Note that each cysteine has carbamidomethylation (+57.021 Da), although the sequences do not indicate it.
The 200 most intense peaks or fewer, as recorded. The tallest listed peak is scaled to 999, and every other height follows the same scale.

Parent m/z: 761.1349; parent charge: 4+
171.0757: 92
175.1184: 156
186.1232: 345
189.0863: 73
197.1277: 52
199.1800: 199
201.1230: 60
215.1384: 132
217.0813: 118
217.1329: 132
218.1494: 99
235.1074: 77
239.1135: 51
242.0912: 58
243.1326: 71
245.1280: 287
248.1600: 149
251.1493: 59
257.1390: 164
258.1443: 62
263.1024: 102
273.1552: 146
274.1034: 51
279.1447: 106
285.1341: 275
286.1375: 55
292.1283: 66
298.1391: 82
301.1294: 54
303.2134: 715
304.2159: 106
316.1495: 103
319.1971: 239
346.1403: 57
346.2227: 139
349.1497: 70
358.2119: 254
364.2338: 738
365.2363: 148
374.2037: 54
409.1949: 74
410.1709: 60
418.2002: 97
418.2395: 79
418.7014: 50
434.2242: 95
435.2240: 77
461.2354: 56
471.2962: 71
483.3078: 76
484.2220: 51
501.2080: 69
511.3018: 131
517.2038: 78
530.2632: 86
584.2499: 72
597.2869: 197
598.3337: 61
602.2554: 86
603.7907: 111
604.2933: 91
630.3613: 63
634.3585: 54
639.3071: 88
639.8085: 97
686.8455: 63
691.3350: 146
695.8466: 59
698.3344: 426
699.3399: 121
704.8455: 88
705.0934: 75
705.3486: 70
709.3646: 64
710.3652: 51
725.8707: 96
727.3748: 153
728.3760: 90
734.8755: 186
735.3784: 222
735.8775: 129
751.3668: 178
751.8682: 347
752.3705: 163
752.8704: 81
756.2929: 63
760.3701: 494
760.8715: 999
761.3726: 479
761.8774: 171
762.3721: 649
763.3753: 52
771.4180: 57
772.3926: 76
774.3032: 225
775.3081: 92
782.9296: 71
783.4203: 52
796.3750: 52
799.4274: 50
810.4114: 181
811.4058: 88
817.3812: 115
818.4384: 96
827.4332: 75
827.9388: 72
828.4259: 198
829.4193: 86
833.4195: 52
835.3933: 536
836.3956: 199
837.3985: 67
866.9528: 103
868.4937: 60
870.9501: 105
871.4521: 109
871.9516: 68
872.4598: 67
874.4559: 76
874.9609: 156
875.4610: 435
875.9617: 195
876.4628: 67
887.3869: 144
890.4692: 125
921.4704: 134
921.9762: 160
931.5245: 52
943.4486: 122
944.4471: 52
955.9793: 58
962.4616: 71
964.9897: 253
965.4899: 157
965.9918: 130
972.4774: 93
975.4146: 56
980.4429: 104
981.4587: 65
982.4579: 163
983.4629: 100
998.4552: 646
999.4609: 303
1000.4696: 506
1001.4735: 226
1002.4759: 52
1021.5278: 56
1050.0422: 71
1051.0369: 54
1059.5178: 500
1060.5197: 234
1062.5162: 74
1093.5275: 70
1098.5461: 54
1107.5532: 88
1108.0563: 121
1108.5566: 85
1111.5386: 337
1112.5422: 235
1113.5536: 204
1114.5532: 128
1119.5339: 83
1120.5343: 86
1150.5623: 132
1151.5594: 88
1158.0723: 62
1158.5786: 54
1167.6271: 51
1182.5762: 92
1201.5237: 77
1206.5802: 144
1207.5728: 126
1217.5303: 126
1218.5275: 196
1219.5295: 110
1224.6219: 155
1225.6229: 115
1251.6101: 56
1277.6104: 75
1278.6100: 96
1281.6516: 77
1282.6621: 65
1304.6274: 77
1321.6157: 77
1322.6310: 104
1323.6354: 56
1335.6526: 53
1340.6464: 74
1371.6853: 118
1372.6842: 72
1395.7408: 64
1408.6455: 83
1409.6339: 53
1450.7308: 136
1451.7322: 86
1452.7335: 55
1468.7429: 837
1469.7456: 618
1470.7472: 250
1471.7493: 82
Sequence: LIHFSETN[Deamidated]GLSTSGKPFIIYHTYDTAK - firm, 99%
Formula: C140H209N33O43 | Calculated mass: 3040.5182 Da | Intensity explained: 55% | Bonds covered: 22 of 26 | Organism: Flavobacterium johnsoniae | Measured neutral mass: 3040.510 Da
Fragment ions: 171.0757 [internal ST-18] | 186.1232 [internal GK] | 189.0863 [internal ST] | 199.1800 [a2] | 201.1230 [y2-17] | 217.0813 [internal SE] | 217.1329 [internal PF-28] | 218.1494 [y2] | 235.1074 [internal FS] | 239.1135 [internal HT] | 245.1280 [internal PF] | 251.1493 [internal IH] | 257.1390 [internal HF-28] | 258.1443 [internal GLS] | 273.1552 [internal SGK] | 274.1034 [internal TN[Deamidated]G] | 285.1341 [internal HF] | 286.1375 [internal N[Deamidated]GL] | 301.1294 [internal YH] | 319.1971 [y3] | 346.2227 [b3-18] | 358.2119 [internal PFI] | 364.2338 [b3] | 365.2363 [b3 isotope] | 374.2037 [internal TSGK] | 409.1949 [y7-18^2+] | 418.2002 [y7^2+] | 418.7014 [y7^2+ isotope] | 434.2242 [y4] | 471.2962 [internal PFII] | 483.3078 [a4] | 501.2080 [internal HFSE] | 511.3018 [b4] | 517.2038 [internal HTYD] | 597.2869 [y5] | 598.3337 [b5] | 634.3585 [internal PFIIY] | 698.3344 [y6] | 699.3399 [y6 isotope] | 709.3646 [b6-18] | 710.3652 [b6-18 isotope] | 725.8707 [y12-18^2+] | 727.3748 [b6] | 728.3760 [b6 isotope] | 734.8755 [y12^2+] | 735.3784 [y12^2+ isotope] | 735.8775 [y12^2+ 2nd isotope] | 771.4180 [internal PFIIYH] | 772.3926 [y21^3+] | 810.4114 [b7-18] | 817.3812 [y7-18] | 827.4332 [y14^2+] | 827.9388 [y14^2+ isotope] | 828.4259 [b7] | 835.3933 [y7] | 836.3956 [y7 isotope] | 837.3985 [y7 2nd isotope] | 870.9501 [y15^2+] | 871.4521 [y15^2+ isotope] | 871.9516 [y15^2+ 2nd isotope] | 872.4598 [y15^2+ 3rd isotope] | 921.4704 [y16^2+] | 921.9762 [y16^2+ isotope] | 943.4486 [b8] | 944.4471 [b8 isotope] | 955.9793 [y17-18^2+] | 964.9897 [y17^2+] | 965.4899 [y17^2+ isotope] | 965.9918 [y17^2+ 2nd isotope] | 972.4774 [a9] | 980.4429 [y8-18] | 982.4579 [b9-18] | 983.4629 [b9-18 isotope] | 998.4552 [y8] | 999.4609 [y8 isotope] | 1000.4696 [b9] | 1001.4735 [b9 isotope] | 1002.4759 [b9 2nd isotope] | 1021.5278 [y18^2+] | 1050.0422 [y19^2+] | 1093.5275 [y9-18] | 1098.5461 [y20-18^2+] | 1107.5532 [y20^2+] | 1108.0563 [y20^2+ isotope] | 1108.5566 [y20^2+ 2nd isotope] | 1111.5386 [y9] | 1112.5422 [y9 isotope] | 1113.5536 [y9 2nd isotope] | 1114.5532 [y9 3rd isotope] | 1158.0723 [y21^2+] | 1158.5786 [y21^2+ isotope] | 1182.5762 [b11-18] | 1224.6219 [y10] | 1225.6229 [y10 isotope] | 1371.6853 [y11] | 1372.6842 [y11 isotope] | 1450.7308 [y12-18] | 1451.7322 [y12-18 isotope] | 1452.7335 [y12-18 2nd isotope] | 1468.7429 [y12] | 1469.7456 [y12 isotope] | 1470.7472 [y12 2nd isotope] | 1471.7493 [y12 3rd isotope]

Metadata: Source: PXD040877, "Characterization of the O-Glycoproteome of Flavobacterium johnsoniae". The biological source of the sample is Flavobacterium johnsoniae UW101. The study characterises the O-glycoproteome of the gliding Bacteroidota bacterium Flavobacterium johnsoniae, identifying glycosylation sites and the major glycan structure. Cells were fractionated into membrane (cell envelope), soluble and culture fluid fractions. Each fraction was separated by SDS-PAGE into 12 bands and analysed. Sample details: strain: UW101; extract: SDS-PAGE gel bands, trypsin digest. Protease for the digest: trypsin. What were the spectra measured on? Orbitrap Fusion Lumos.